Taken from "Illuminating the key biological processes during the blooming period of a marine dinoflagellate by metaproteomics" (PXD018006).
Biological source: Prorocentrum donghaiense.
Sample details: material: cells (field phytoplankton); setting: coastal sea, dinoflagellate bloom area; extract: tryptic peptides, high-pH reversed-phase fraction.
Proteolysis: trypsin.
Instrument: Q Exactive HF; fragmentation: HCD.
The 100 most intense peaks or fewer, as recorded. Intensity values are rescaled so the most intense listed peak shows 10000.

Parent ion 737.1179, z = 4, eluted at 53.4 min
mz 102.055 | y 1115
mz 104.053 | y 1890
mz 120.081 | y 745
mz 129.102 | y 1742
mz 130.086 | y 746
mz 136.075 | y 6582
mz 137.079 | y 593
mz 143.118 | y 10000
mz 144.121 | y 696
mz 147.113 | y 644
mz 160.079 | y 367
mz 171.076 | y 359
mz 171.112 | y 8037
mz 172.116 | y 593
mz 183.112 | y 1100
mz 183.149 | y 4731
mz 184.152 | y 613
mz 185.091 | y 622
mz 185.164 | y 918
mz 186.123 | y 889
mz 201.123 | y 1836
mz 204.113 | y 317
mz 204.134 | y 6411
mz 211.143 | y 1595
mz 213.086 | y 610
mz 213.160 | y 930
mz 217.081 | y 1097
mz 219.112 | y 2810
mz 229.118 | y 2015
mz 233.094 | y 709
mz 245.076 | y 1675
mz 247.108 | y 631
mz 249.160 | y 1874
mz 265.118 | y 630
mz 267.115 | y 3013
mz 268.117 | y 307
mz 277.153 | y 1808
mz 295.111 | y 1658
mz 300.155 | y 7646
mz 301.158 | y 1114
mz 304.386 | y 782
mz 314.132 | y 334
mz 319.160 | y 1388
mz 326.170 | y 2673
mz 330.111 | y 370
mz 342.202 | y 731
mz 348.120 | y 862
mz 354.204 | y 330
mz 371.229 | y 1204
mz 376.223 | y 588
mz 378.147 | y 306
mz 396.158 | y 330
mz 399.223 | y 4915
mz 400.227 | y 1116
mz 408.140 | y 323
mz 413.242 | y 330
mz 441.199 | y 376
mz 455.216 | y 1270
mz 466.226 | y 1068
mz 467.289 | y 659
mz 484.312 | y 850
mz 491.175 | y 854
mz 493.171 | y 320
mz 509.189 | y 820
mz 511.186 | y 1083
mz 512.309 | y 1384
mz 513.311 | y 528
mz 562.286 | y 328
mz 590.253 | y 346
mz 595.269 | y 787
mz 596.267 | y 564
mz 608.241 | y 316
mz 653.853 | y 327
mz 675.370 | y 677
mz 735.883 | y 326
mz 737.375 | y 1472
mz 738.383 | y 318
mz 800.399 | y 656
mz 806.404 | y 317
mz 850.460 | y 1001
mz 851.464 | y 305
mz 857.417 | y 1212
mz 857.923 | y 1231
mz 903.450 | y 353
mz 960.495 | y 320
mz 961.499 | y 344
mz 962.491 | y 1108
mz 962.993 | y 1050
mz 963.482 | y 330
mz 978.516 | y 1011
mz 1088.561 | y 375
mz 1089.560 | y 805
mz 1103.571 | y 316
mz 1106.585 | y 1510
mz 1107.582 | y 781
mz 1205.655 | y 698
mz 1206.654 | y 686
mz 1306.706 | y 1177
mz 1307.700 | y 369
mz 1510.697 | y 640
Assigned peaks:
147.113	y_1
204.134	y_2
319.160	y_3
466.226	y_4
595.269	y_5
850.460	y_7
978.516	y_8
1106.585	y_9
1205.655	y_10
1306.706	y_11
653.853	y_11(2+)
857.417	y_14(2+)
962.491	y_16(2+)
963.482	y_24(3+)
171.112	b_2
300.155	b_3
399.223	b_4
512.309	b_5
675.370	b_6
806.404	b_7
129.102	y_1-H2O
130.086	y_1-NH3
186.123	y_2-H2O
960.495	y_8-H2O
961.499	y_8-NH3
1088.561	y_9-H2O
1089.560	y_9-NH3
143.118	a_2
371.229	a_4
484.312	a_5
183.112	TV-H2O internal
183.149	PI-CO internal
185.091	DP-CO internal
185.164	VL-CO internal
201.123	TV internal
211.143	PI internal
213.086	DP internal
213.160	VL internal
217.081	TD internal
229.118	EV internal
233.094	MT internal
245.076	DE internal
247.108	YT-H2O internal
249.160	LY-CO internal
265.118	YT internal
267.115	YM-CO internal
277.153	LY internal
295.111	YM internal
314.132	TDP internal
326.170	DPI internal
330.111	MTD-H2O internal
342.202	LEV internal
348.120	MTD internal
376.223	VLY internal
378.147	YMT-H2O internal
396.158	YMT internal
408.140	DEY internal
441.199	DPID internal
455.216	PIDE internal
509.189	DEYT internal
511.186	YMTD internal
102.055	E immonium
104.053	M immonium
120.081	F immonium
136.075	Y immonium
137.079	Y immonium+i
144.121	a_2+i
172.116	b_2+i
184.152	PI-CO internal+i
268.117	YM-CO internal+i
301.158	b_3+i
400.227	b_4+i
513.311	b_5+i
596.267	y_5+i
851.464	y_7+i
857.923	y_14(2+)+i
962.993	y_16(2+)+i
1107.582	y_9+i
1206.654	y_10+i
1307.700	y_11+i
Match: GLEVLYMTDPIDEYTVQQLK(me)EFDGK 85%
Mods: methylation on K20
Elemental formula: C133H205N29O44S
Monoisotopic mass: 2944.4416 Da
Mass error: +0.3 ppm
Matched intensity: 91%
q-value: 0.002
Neutral mass: 2944.442 Da
Order not fixed by the main ion series: T8-D9, P10-I11, D12-Y14, L19-K20